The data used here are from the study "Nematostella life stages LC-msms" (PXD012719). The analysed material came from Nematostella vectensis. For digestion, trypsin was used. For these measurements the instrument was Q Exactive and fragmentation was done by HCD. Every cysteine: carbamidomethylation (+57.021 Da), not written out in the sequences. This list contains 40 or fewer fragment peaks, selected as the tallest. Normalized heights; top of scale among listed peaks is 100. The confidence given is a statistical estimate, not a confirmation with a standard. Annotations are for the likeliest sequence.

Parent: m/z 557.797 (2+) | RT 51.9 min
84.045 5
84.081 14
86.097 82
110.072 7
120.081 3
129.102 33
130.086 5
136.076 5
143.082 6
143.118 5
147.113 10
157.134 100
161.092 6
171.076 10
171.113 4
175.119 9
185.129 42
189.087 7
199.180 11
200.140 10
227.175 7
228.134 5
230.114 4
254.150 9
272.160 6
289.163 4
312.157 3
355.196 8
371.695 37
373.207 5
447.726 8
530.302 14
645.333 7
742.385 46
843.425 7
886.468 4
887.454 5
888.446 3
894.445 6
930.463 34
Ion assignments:
  175.119 y1+
  289.163 y2+
  530.302 y4+
  645.333 y5+
  742.385 y6+
  371.695 y6++
  843.425 y7+
  930.463 y8+
  185.129 b2+
  272.160 b3+
  373.207 b4+
  254.150 b3-H2O+
  355.196 b4-H2O+
  157.134 a2+
  161.092 ST-CO internal
  171.076 ST-H2O internal
  189.087 ST internal
  200.140 IN-CO internal
  228.134 IN internal
  84.045 immonium Q-NH3
  86.097 immonium L/I
Ranked matches:
1. AISTPDQINR (prob. 99%)
Mods: none
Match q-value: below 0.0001
Source protein: Class II aldolase/adducin N-terminal domain-containing protein (NEMVEDRAFT_v1g204900, A7S0I0)
Taxon: Nematostella vectensis